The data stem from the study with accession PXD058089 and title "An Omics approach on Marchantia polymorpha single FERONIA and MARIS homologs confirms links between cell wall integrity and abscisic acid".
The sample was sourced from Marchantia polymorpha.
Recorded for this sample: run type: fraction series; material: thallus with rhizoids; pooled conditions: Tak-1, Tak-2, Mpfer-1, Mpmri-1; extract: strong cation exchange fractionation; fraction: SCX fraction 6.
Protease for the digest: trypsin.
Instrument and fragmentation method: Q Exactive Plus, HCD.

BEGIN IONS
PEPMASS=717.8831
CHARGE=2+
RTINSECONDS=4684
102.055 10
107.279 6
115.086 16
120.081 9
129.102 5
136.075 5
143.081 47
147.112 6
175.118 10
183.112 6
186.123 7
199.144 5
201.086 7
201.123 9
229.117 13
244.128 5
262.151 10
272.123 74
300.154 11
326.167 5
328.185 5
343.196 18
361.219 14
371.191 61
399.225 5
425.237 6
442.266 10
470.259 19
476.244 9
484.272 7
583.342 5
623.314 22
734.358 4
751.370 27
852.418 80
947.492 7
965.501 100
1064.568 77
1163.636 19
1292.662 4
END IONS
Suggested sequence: AAEVVLTQFDVSR
Estimated confidence: high
Modified residues: none
Theoretical neutral mass: 1433.7514 Da
Mass error: +0.1 ppm
Bonds covered: 11 of 12
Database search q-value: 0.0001
Measured neutral mass: 1433.752 Da
Explained peaks: 175.12 -> y1, 262.15 -> y2, 361.22 -> y3, 476.24 -> y4, 623.31 -> y5, 751.37 -> y6, 852.42 -> y7, 965.50 -> y8, 1064.57 -> y9, 1163.64 -> y10, 143.08 -> b2, 272.12 -> b3, 371.19 -> b4, 470.26 -> b5, 583.34 -> b6, 947.49 -> y8-H2O, 115.09 -> a2, 244.13 -> a3, 343.20 -> a4, 442.27 -> a5, 199.14 -> int. VV, 201.09 -> int. AE, 201.12 -> int. EV-CO, 229.12 -> int. EV, 300.15 -> int. AEV, 328.19 -> int. EVV, 399.23 -> int. AEVV, 102.06 -> imm. E, 120.08 -> imm. F